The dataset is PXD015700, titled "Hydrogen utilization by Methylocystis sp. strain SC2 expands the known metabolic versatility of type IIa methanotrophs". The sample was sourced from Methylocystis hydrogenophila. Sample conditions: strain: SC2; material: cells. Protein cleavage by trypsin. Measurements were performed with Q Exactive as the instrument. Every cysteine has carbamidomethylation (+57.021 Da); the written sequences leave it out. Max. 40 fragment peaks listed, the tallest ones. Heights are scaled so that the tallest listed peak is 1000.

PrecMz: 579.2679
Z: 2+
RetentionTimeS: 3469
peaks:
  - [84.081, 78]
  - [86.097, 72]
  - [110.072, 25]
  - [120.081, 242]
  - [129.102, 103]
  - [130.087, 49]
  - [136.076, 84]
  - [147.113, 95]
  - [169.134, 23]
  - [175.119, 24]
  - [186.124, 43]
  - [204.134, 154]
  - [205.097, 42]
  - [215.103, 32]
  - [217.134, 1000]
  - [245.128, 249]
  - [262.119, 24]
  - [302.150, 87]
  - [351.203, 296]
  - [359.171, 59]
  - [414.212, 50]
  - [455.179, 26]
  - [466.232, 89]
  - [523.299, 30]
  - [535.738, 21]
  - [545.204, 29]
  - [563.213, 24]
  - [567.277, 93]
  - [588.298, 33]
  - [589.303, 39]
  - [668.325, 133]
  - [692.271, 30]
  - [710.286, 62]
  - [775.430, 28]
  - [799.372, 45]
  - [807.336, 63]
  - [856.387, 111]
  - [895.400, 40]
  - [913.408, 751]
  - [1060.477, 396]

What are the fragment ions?
84.081 imm K-NH3, 120.081 imm F, 129.102 y1-H2O, 130.087 y1-NH3, 147.113 y1, 186.124 y2-H2O, 204.134 y2, 205.097 internal FG, 217.134 a2, 245.128 b2, 262.119 internal FGG, 302.150 b3, 351.203 y3, 359.171 b4, 466.232 y4, 567.277 y5, 668.325 y6, 799.372 y7, 807.336 b8, 856.387 y8, 895.400 y9-H2O, 913.408 y9, 1060.477 y10

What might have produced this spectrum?
PFGGMTTDFGK (very strong)

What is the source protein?
Succinate dehydrogenase flavoprotein subunit (sdhA, A0A9W6LS27, Methylocystis echinoides), residues 134 to 144.

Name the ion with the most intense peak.
What appears at m/z 217.134 is a2, namely the first 2 residues (PF), charge 1+, minus CO.